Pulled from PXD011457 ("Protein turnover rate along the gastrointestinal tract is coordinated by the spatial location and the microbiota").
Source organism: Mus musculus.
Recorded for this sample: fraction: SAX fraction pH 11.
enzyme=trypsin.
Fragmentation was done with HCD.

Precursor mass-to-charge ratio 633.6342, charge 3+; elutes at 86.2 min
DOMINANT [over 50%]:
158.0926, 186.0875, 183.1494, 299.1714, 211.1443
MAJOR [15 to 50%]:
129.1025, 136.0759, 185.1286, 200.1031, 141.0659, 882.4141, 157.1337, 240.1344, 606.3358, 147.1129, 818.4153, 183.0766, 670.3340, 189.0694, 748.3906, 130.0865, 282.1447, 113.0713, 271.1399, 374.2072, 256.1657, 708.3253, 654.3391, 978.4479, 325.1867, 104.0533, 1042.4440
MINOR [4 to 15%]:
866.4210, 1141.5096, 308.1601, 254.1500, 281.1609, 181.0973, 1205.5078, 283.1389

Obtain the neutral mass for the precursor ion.
(m/z − 1.00728) × 3 = 1897.881 Da.

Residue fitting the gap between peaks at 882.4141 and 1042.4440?
gap=160.0299; residue=cysteine (C) with carbamidomethylation; residue mass=160.0306

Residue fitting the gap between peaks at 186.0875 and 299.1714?
The gap amounts to 113.0839; the matching residue is leucine or isoleucine (L/I) at residue mass 113.0841.

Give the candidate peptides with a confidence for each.
NALANPLYC[Carbamidomethyl]PDYRM[Oxidation]GK (confident)

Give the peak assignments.
immonium M = 104.05 | y1-H2O = 129.10 | y1-NH3 = 130.09 | immonium Y = 136.08 | y1 = 147.11 | int AL-CO = 157.13 | a2 = 158.09 | int PL-CO = 183.15 | int AL = 185.13 | b2 = 186.09 | int PL = 211.14 | int ALA = 256.17 | b3-H2O = 281.16 | b3-NH3 = 282.14 | int ANP = 283.14 | b3 = 299.17 | int NPL = 325.19 | int PLY = 374.21 | y5-CH4SO = 606.34 | y5 = 670.33 | y11++ = 708.33 | y7-CH4SO = 818.42 | y7 = 882.41 | y8-CH4SO = 978.45 | y8 = 1042.44 | y9-CH4SO = 1141.51 | y9 = 1205.51

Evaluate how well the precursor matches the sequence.
m/z (calc) = 633.6344; error = -0.4 ppm.

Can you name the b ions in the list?
b2 and b3.

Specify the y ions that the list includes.
y1, y5, y7, y8, y9 and y11.